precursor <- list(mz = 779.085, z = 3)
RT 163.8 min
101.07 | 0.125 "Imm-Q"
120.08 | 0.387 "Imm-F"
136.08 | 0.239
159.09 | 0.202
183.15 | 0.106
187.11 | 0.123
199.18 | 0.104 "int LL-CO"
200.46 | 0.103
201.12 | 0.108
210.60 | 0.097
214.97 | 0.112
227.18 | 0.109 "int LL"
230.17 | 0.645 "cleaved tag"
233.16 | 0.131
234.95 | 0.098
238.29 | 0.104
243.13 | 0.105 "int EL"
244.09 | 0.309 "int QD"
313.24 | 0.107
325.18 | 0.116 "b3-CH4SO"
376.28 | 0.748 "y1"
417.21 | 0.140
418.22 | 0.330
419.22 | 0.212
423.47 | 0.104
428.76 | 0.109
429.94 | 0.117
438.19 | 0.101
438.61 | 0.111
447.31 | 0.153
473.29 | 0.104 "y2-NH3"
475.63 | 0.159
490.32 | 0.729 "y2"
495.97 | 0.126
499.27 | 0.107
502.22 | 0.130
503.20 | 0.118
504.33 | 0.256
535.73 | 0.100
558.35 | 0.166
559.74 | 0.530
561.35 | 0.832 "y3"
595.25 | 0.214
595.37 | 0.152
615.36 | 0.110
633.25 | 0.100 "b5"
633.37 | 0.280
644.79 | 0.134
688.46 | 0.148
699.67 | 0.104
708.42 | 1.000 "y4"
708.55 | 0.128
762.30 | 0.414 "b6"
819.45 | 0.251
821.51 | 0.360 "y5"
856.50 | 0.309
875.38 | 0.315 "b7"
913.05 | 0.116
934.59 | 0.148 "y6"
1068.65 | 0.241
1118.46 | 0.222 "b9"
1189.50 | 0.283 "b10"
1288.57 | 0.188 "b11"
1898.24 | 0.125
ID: M(+15.99)LQEDELQDAVLLLFANK(+229.16)
How sure: 0.99
Modified residues: oxidation on M1 and a TMT 6/10/11-plex tag on K18
Share of listed intensity explained: 52%
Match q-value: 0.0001
Order not fixed by the main ion series: M1-D5, Q8-D9

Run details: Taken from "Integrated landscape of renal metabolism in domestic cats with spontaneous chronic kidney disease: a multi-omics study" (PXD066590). Source organism: Felis catus. Protein digestion was performed with trypsin. Mass spectrometer used: Orbitrap Fusion Lumos.